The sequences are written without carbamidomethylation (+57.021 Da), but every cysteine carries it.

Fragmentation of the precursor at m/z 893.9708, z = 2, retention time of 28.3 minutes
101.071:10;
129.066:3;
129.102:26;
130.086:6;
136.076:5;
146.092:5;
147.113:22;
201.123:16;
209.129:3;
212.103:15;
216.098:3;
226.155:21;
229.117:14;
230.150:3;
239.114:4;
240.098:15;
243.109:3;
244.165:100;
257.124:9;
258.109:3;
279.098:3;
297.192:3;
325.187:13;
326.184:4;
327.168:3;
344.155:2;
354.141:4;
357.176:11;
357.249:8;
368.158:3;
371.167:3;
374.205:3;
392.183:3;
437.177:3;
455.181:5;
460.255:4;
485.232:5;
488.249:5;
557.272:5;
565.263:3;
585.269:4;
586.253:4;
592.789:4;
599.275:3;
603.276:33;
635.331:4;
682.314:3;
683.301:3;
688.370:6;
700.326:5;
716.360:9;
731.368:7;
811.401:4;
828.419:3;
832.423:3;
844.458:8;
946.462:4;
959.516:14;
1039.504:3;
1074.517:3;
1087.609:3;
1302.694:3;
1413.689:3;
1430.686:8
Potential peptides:
* VEQQNTKPNIYDIPK (99%)
Error: +0.5 ppm
Intensity explained: 82%
Backbone bonds with an ion: 11 of 14
Measured neutral mass: 1785.927 Da
Stretches of unproven order: V1-E2, P8-N9, Y11-D12
Peak labels:
244.165: y2
603.276: internal-PNIYD
129.102: y1-18
147.113: y1
226.155: y2-18
201.123: a2
240.098: internal-EQ-18
212.103: internal-PN
959.516: y8
229.117: b2
325.187: internal-PNI
357.176: b3
101.071: Imm-Q
257.124: internal-QQ
716.360: internal-PNIYDI
357.249: y3
844.458: y7-18
1430.686: b12
130.086: y1-17
485.232: b4
136.076: Imm-Y
488.249: internal-PNIY
700.326: b6
635.331: y5
811.401: b7-17
230.150: internal-TK
258.109: internal-EQ
216.098: internal-NT
279.098: internal-YD
392.183: internal-IYD
1039.504: b9
243.109: internal-QN
599.275: b5
1087.609: y9
682.314: b6-18
828.419: b7
1302.694: y11
371.167: internal-QQN
683.301: b6-17
344.155: internal-QNT

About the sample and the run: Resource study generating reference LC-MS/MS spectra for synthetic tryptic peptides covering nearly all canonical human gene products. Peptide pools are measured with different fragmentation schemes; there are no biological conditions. Recorded for this sample: run type: standard. Ions fragmented via HCD. Origin: chemical peptide synthesis.